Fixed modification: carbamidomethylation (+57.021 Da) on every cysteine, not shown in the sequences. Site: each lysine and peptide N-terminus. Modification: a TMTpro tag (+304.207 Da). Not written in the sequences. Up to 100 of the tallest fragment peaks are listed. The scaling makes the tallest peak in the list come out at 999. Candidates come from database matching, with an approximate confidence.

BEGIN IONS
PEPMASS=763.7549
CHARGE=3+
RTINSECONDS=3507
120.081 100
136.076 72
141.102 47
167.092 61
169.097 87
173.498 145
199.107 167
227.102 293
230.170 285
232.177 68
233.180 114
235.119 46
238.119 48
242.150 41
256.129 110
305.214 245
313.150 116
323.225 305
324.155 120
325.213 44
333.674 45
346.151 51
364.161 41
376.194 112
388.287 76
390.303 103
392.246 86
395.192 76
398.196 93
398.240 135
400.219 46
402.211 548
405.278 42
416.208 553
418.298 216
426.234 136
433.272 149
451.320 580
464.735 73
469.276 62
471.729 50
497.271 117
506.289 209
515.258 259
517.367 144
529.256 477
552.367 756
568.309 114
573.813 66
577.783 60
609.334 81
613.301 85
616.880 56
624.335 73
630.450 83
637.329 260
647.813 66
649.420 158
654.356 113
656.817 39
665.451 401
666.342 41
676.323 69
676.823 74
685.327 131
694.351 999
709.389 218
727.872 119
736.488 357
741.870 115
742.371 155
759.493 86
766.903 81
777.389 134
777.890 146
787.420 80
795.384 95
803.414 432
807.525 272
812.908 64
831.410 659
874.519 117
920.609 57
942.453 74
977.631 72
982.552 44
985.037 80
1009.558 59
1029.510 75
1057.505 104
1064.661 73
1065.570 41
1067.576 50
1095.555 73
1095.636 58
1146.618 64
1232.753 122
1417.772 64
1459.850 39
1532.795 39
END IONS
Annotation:
141.102  PA-CO internal
169.097  PA internal
199.107  PE-CO internal
227.102  PE internal
235.119  HP internal
238.119  PAS-H2O internal
242.150  GLA internal
256.129  PAS internal
305.214  cleaved tag
313.150  PASG internal
324.155  PEP internal
346.151  HPE-H2O internal
364.161  HPE internal
392.246  b1
395.192  PEPA internal
416.208  b5^2
426.234  PASGL internal
451.320  y1
464.735  b6^2
497.271  PASGLA internal
506.289  b2
529.256  b7^2
552.367  y2
577.783  b8^2
609.334  a3
613.301  b9^2
616.880  y10^2
637.329  b3
647.813  b10-H2O^2
656.817  b10^2
665.451  y3
676.323  b11-H2O^2
676.823  b11-H2O^2+i
685.327  b11^2
694.351  b4
736.488  y4
741.870  b12^2
742.371  b12^2+i
777.389  b13^2
777.890  b13^2+i
803.414  a5
807.525  y5
812.908  b14^2
831.410  b5
920.609  y6
977.631  y7
1029.510  a7
1057.505  b7
1064.661  y8
1232.753  y10
Ranked matches:
1) SNMGHPEPASGLAALTK - 99%
Modified residues: only the fixed ones; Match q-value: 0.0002; Organism: Rattus norvegicus; Order taken from the database: none

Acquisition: The sample comes from Rattus norvegicus. The sample: material: whole brain. enzyme=trypsin. Spectra were recorded on Orbitrap Fusion using HCD fragmentation.